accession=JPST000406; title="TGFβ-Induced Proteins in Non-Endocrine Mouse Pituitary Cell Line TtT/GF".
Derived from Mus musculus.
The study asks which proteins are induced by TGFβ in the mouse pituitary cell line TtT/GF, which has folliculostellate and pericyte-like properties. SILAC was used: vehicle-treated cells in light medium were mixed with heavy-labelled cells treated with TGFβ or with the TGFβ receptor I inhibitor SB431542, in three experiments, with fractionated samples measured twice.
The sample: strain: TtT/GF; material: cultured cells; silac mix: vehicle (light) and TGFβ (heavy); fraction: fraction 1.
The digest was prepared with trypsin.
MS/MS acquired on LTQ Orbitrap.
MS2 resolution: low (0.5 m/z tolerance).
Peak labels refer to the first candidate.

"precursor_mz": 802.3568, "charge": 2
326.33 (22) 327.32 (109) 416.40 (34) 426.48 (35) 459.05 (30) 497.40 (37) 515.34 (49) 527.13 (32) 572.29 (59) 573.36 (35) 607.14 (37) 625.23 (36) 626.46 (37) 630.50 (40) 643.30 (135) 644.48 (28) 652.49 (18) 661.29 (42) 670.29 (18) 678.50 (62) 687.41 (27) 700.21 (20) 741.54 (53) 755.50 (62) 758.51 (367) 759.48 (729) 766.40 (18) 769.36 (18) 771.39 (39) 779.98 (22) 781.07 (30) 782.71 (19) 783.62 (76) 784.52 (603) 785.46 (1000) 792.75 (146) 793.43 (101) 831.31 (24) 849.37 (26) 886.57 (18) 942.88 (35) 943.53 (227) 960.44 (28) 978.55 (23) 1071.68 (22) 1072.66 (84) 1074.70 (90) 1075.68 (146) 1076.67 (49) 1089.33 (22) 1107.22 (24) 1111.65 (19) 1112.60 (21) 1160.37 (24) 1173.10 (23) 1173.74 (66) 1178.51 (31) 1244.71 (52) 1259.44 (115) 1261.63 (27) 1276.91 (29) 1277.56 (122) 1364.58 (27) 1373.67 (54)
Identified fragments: 327.32 -> y3+ | 426.48 -> y4+ | 497.40 -> y5+ | 626.46 -> y6+ | 643.30 -> b6-H2O+ | 644.48 -> b6-H2O+ M+1 | 661.29 -> b6+ | 687.41 -> y13++ | 755.50 -> y7+ | 793.43 -> prec-H2O++ | 831.31 -> b8-H2O+ | 849.37 -> b8+ | 886.57 -> y8+ | 943.53 -> y9+ | 960.44 -> b9-H2O+ | 978.55 -> b9+ | 1072.66 -> y10+ | 1173.74 -> y11+ | 1178.51 -> b11+ | 1244.71 -> y12+ | 1259.44 -> b12-H2O+ | 1277.56 -> b12+ | 1364.58 -> b13+ | 1373.67 -> y13+
Top hit: TEEATEGMEEAVSSK[Label:13C(6)]
How sure: 99%
Mods: a heavy SILAC label on K15
Chemical formula: C57[13C]6H104N16O30S
Calculated monoisotopic mass: 1602.7026 Da
Backbone bonds with an ion: 12 of 14
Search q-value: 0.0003
Source protein: Nucleolar RNA helicase 2 (Ddx21, Q9JIK5)
Protein positions: 40-54
Precursor neutral mass: 1602.699 Da
Residues the ladder does not order: T1-E2, S14-K15